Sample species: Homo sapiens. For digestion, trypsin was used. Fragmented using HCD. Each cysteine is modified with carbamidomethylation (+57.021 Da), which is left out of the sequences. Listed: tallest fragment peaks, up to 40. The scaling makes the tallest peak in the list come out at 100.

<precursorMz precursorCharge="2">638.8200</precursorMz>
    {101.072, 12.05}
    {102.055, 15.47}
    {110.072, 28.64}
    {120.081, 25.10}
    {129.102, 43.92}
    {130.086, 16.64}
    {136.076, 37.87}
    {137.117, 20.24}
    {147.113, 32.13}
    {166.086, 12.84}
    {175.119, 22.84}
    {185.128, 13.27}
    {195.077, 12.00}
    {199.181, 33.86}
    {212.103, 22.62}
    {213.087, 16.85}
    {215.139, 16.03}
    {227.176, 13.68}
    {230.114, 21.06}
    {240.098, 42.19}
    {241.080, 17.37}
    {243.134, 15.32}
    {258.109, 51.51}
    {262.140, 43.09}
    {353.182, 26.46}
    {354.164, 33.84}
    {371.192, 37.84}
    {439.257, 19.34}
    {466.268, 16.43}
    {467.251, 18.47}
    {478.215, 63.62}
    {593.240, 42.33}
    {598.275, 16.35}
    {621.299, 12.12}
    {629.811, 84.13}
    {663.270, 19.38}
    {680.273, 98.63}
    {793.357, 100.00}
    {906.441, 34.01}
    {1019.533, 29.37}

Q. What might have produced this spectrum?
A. QELILSN[Deamidated]SEDK (99%)

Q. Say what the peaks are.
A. 793.357 = y7, 680.273 = y6, 629.811 = p-H2O++, 478.215 = y4, 258.109 = b2, 129.102 = y1-H2O, 262.140 = y2, 593.240 = y5, 240.098 = b2-H2O, 371.192 = b3, 906.441 = y8, 199.181 = LI-CO internal, 354.164 = b3-NH3, 147.113 = y1, 1019.533 = y9, 353.182 = b3-H2O, 230.114 = a2, 467.251 = b4-NH3, 241.080 = b2-NH3, 130.086 = y1-NH3, 466.268 = b4-H2O, 215.139 = EL-CO internal, 102.055 = imm. E, 243.134 = EL internal, 227.176 = LI internal, 101.072 = a1

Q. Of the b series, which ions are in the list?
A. b2 and b3.

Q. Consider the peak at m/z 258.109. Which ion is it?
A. Ion b2 is the peak at m/z 258.109: the first 2 residues (QE), charge 1+.

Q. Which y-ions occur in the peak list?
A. y1, y2, y4, y5, y6, y7, y8 and y9.